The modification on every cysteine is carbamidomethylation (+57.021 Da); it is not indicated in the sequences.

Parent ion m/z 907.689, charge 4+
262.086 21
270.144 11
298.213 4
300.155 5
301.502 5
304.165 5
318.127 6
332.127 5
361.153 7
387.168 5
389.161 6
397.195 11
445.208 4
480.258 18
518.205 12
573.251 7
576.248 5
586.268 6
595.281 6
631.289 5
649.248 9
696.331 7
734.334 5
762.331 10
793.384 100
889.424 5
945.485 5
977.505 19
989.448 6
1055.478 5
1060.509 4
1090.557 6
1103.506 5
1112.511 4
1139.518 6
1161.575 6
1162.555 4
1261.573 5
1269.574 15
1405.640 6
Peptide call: TCVEAMAATQGHTQSLHTNALDEALALPTDFSAR
Confidence: 90%
Competing matches: none in contention
PTMs: only the fixed ones
Elemental formula: C152H243N45O54S2
Calculated monoisotopic mass: 3626.7093 Da
Matched intensity: 59%
From protein: methylmalonyl-CoA mutase (scpA, A0ABY6I019)
Protein positions: 351-384
Observed mass: 3626.727 Da
Order not shown by the fragments: T1-C2, E4-A20, L21-A24, A26-L27, F31-R34
Explained peaks: y4 at 480.26, y5 +D at 595.28, y6 +T at 696.33, y7 +P at 793.38, y7^2 at 397.20, y9 +AL at 977.51, b2 +TC at 262.09, b3 +V at 361.15, b20^2 at 1055.48, b24^2 at 1269.57, b21-17^2 at 1103.51, internal LAL at 298.21, internal VEA at 300.16, internal EAM at 332.13

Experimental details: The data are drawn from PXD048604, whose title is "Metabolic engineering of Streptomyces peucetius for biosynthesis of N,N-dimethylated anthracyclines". The sample was taken from Streptomyces peucetius subsp. caesius. The protease used was trypsin. Acquired on Q Exactive HF with HCD.